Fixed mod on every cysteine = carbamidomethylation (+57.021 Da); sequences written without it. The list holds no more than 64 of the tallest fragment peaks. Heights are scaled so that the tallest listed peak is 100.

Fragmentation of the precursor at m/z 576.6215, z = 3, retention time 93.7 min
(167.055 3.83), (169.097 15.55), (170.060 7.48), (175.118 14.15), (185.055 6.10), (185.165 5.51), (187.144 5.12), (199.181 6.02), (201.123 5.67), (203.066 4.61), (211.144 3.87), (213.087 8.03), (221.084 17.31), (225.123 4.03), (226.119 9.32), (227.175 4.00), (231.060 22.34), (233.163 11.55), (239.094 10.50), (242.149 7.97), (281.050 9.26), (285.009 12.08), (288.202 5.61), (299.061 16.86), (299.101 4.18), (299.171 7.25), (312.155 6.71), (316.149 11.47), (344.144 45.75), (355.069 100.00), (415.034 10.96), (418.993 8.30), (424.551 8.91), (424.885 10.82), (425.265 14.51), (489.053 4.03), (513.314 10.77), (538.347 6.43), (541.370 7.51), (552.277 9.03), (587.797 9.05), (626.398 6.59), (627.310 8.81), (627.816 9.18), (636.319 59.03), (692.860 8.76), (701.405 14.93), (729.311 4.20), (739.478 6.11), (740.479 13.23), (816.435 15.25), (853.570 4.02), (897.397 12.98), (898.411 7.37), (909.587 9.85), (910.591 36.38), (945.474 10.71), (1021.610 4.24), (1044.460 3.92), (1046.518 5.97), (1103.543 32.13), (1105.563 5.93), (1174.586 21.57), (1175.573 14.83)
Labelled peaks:
175.118: y1
288.202: y2
425.265: y3
538.347: y4
701.405: y5
816.435: y6
945.474: y7
1046.518: y8
1103.543: y9
552.277: y9++
1174.586: y10
587.797: y10++
636.319: y11++
692.860: y12++
231.060: b2
344.144: b3
627.310: y11-H2O++
203.066: a2
316.149: a3
169.097: int(PA)
199.181: int(LL-CO)
211.144: int(LP)
226.119: int(PAG)
227.175: int(LL)
627.816: y11-H2O++ isotope
Best hit: DDLLPAGTEDYIHIR (0.99)
Mods: none
Theoretical neutral mass: 1726.8526 Da
Mass error: -5.7 ppm
Share of listed intensity explained: 46%
Cleavages seen: 13 of 14
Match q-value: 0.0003
Specificity: one end was not made by the enzyme

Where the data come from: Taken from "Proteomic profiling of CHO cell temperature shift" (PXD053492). The sample was prepared from Cricetulus griseus. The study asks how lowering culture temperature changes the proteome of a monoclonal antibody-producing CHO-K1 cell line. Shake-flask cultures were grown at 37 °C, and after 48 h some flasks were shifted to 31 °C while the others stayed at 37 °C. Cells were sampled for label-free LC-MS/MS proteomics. Sample conditions: strain: CHO-K1 (monoclonal antibody producing); material: cells; medium: SFM-II; treatment: temperature shift to 31 °C. Digestion enzyme: trypsin. How were the spectra acquired? On Orbitrap Eclipse, using HCD.